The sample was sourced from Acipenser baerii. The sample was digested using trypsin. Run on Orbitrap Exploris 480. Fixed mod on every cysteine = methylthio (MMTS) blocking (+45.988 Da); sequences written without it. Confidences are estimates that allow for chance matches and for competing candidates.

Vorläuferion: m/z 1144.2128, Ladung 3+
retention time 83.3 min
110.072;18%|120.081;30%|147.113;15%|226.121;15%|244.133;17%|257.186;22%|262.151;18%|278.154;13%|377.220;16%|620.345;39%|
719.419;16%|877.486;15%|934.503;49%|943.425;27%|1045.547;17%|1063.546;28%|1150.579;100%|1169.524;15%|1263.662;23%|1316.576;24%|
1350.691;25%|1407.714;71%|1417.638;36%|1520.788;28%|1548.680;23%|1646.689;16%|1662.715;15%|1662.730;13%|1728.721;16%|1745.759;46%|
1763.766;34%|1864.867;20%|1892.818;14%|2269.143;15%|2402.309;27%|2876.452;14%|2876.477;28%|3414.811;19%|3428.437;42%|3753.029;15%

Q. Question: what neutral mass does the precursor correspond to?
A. Neutral mass = 3 × (m/z − 1.00728) = 3429.617 Da.

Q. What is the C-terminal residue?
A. Lysine (K).

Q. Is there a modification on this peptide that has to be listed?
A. Negative.

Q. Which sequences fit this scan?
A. VTDQNDNRPEFTMNTFLGSISEGSAVGSVVMK, probability 0.99

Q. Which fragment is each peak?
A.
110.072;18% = n/a|120.081;30% = imm. F|147.113;15% = y1|226.121;15% = n/a|244.133;17% = n/a|257.186;22% = n/a|262.151;18% = n/a|278.154;13% = y2|377.220;16% = y3|620.345;39% = y6|
719.419;16% = y7|877.486;15% = y9|934.503;49% = y10|943.425;27% = b8|1045.547;17% = y11-18|1063.546;28% = y11|1150.579;100% = y12|1169.524;15% = b10|1263.662;23% = y13|1316.576;24% = b11|
1350.691;25% = y14|1407.714;71% = y15|1417.638;36% = b12|1520.788;28% = y16|1548.680;23% = b13|1646.689;16% = n/a|1662.715;15% = b14|1662.730;13% = n/a|1728.721;16% = n/a|1745.759;46% = b15-18|
1763.766;34% = b15|1864.867;20% = n/a|1892.818;14% = b16-18|2269.143;15% = n/a|2402.309;27% = n/a|2876.452;14% = n/a|2876.477;28% = n/a|3414.811;19% = n/a|3428.437;42% = n/a|3753.029;15% = n/a

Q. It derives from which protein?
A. Cadherin-1 (AOXY_G18235, A0AAD8D3U3, Acipenser oxyrinchus), residues 262 to 293.